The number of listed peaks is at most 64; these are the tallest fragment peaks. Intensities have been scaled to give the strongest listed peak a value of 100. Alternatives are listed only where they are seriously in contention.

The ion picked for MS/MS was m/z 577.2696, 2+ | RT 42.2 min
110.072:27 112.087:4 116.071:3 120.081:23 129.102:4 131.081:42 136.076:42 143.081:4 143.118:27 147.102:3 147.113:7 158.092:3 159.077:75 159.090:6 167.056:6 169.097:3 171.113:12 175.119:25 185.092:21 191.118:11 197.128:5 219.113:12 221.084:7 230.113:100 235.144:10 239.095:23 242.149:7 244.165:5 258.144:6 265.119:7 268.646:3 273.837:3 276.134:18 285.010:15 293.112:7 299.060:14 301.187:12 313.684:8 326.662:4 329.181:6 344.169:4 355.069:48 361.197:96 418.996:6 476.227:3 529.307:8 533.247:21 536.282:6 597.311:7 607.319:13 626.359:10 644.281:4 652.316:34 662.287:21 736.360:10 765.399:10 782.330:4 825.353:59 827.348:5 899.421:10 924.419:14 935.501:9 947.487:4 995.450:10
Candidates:
* SAAVYEGDWR (high, 99%)
Chemical formula: C51H72N14O17; Precursor mass error: +4.0 ppm; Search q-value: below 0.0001; Source protein: Radial spoke protein 10 (CHLRE_16g690450v5, A0A2K3CU78); Location: 103-112; Organism: Chlamydomonas reinhardtii
Marked peaks:
* 112.087 = immonium R-NH3
* 131.081 = a2
* 136.076 = immonium Y
* 143.081 = internal AA
* 143.118 = internal AV-CO
* 158.092 = y1-NH3
* 159.077 = b2
* 159.090 = immonium W
* 171.113 = internal AV
* 175.119 = y1
* 230.113 = b3
* 242.149 = internal AAV
* 265.119 = internal YE-CO
* 293.112 = internal YE
* 301.187 = a4
* 329.181 = b4
* 344.169 = y2-NH3
* 361.197 = y2
* 476.227 = y3
* 533.247 = y4
* 644.281 = y5-H2O
* 662.287 = y5
* 825.353 = y6
* 924.419 = y7
* 995.450 = y8

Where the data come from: Source organism: Chlamydomonas reinhardtii. The study asks how different transition zone proteins control the protein composition of cilia in Chlamydomonas reinhardtii. Cilia were isolated from wild type and three transition zone mutants (tctn1, cep290, nphp4) and profiled by label-free proteomics. The sample: strain: 21gr (CC-1690, mt+); genotype: wild type; material: cilia. Protein digestion was performed with trypsin. Fragmentation: HCD; instrument: Q Exactive HF.